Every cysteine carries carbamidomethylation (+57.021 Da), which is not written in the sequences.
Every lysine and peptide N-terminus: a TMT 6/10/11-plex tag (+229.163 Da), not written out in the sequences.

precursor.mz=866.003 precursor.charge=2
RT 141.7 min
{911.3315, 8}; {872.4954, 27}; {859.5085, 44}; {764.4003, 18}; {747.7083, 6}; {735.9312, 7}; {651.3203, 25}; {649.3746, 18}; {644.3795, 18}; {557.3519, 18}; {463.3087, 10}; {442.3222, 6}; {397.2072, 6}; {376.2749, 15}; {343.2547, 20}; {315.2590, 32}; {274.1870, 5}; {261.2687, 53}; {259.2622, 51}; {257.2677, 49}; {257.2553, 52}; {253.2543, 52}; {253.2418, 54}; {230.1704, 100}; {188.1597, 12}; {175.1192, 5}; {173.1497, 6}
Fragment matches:
376.27 y1 +K
463.31 y2 +S
649.37 y4 +GE
859.51 y6 +PL
343.25 b1 +I
442.32 b2 +V
557.35 b3 +D
644.38 b4 +S
872.50 b6 +LD
315.26 a1
397.21 PLGE internal
230.17 cleaved tag
Proposed peptides:
1. IVDSLDPLGESK (prob. 99%)
Modifications: only the fixed ones
Chemical formula: C71[13C]8H133N15[15N]2O25
Intensity explained: 44%
Backbone bonds with an ion: 8 of 11
From protein: DnaJ homolog subfamily C member 22 (MGAL_10B028125, A0A8B6G3C4)
Protein positions: 270-281
Organism: Mytilus galloprovincialis
Precursor neutral mass: 1729.991 Da
Residues whose order the peaks leave open: L5-D6, P7-L8, G9-E10

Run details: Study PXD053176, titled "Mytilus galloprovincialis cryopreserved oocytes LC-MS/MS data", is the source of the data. Organism: Mytilus galloprovincialis. The sample: material: oocytes; multiplexed conditions: seawater control, DMSO 1.5 M, ethylene glycol 1.5 M, each cryoprotectant with flash freezing or monitored slow freezing; fraction: 4. Digested with trypsin. Measurements were performed with LTQ Orbitrap Elite as the instrument.